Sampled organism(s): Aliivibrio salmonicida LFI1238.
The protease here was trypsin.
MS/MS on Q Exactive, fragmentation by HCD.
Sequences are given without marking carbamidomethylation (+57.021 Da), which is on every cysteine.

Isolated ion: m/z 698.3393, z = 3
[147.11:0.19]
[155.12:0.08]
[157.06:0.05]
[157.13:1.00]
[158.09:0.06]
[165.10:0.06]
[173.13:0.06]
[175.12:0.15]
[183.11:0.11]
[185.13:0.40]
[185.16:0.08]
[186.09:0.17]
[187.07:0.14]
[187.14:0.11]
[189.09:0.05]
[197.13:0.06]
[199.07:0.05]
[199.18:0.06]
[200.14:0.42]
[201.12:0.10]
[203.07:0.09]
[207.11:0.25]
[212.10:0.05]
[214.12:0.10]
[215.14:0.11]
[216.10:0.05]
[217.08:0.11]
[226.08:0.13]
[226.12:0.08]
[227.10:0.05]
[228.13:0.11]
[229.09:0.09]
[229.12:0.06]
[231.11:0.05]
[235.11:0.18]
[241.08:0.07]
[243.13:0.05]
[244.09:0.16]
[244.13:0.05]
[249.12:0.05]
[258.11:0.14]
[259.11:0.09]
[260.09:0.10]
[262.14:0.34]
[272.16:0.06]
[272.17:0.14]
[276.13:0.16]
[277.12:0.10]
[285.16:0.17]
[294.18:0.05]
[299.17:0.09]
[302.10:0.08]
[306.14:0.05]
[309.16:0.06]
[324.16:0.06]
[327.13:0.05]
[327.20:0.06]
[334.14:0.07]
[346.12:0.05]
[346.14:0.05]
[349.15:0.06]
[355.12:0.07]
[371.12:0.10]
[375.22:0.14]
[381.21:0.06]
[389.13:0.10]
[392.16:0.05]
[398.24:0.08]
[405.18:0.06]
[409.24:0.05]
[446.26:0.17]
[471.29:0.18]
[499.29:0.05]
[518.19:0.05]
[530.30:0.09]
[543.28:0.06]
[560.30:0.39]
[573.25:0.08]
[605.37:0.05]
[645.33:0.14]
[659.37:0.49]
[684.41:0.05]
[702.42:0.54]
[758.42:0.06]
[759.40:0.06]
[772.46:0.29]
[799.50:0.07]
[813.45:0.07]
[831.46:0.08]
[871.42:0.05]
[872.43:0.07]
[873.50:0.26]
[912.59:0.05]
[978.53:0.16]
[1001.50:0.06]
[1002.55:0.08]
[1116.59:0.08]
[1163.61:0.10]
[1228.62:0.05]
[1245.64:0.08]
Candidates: {"AISDGEFQENETLVNAIDK": "99%"}
PTMs: none | Formula: C89H141N23O35 | Error: +0.0 ppm | Matched intensity: 42% | Cleavages seen: 14 of 18 | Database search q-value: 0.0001 | Protein: 2,3-bisphosphoglycerate-independent phosphoglycerate mutase (gpmI, B6EHF5) | Protein positions: 92-110 | Organism: Aliivibrio salmonicida
Peak identities: 147.11 y1, 157.13 a2, 185.13 b2, 244.13 y2-H2O, 260.09 int. SDG, 262.14 y2, 272.16 b3, 285.16 int. VNA, 299.17 int. NAI, 302.10 int. DGE, 327.20 int. LVN, 334.14 int. GEF, 375.22 y3, 389.13 int. SDGE, 398.24 int. LVNA, 405.18 int. EFQ, 446.26 y4, 543.28 y5-NH3, 560.30 y5, 573.25 b6, 659.37 y6, 772.46 y7, 873.50 y8, 1002.55 y9, 1116.59 y10, 1228.62 y11-NH3, 1245.64 y11